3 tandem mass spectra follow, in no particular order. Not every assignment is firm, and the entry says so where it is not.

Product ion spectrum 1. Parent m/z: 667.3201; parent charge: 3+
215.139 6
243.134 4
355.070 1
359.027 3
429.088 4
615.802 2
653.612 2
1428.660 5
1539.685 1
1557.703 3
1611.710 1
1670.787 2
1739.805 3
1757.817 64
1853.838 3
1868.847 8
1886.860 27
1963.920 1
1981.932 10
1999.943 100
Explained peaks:
a2 215.139
b2 243.134
y12 1428.660
b13 1539.685
y13 1557.703
y14 1670.787
y15-H2O 1739.805
y15 1757.817
b16 1853.838
y16-H2O 1868.847
y16 1886.860
p 1999.943
Best candidate: IESLEHEKADEEEEGKK (0.90)
Mass error: +0.1 ppm | Protein: Protein phosphatase 1 regulatory subunit 12A (Ppp1r12a, Q9DBR7)

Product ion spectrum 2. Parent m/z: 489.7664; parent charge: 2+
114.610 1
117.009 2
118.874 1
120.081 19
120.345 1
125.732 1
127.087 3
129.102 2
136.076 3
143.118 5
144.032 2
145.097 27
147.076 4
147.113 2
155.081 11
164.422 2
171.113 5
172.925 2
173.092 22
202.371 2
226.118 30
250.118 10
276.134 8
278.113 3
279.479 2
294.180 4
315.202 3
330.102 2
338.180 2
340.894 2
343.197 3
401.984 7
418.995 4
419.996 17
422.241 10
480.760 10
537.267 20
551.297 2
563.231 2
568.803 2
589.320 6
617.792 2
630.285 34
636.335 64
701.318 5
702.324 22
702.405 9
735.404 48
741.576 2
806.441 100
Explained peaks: none made
Best candidate: no reliable match

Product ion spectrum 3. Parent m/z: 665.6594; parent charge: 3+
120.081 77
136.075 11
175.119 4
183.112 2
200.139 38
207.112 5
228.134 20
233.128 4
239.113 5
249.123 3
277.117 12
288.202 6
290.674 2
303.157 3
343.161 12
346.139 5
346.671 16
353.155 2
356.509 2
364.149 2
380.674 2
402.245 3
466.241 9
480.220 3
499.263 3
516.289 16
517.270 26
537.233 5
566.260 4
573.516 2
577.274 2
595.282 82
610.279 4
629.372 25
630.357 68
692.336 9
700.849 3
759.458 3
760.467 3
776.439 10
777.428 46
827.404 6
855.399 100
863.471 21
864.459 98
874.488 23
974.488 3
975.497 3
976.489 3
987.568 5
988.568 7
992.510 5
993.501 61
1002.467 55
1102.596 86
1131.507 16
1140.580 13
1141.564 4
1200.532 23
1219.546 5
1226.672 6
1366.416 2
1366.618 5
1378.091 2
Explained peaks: none made
Best candidate: no reliable match

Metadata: The sample was prepared from Mus musculus. The study identifies proteins interacting with the coinhibitory receptor PD-1 in primary mouse CD4+ effector T cells by affinity purification of endogenously Twin-Strep-tagged PD-1 followed by mass spectrometry. Cells from PD-1-OST knock-in mice and from wild-type control mice were left unstimulated or treated with pervanadate for 2, 5 or 15 min, in three independent biological replicates. The peptides result from digestion with trypsin. Data were collected on Orbitrap Fusion Lumos. Fragments with a clear isotope pattern were recalculated as singly charged ions.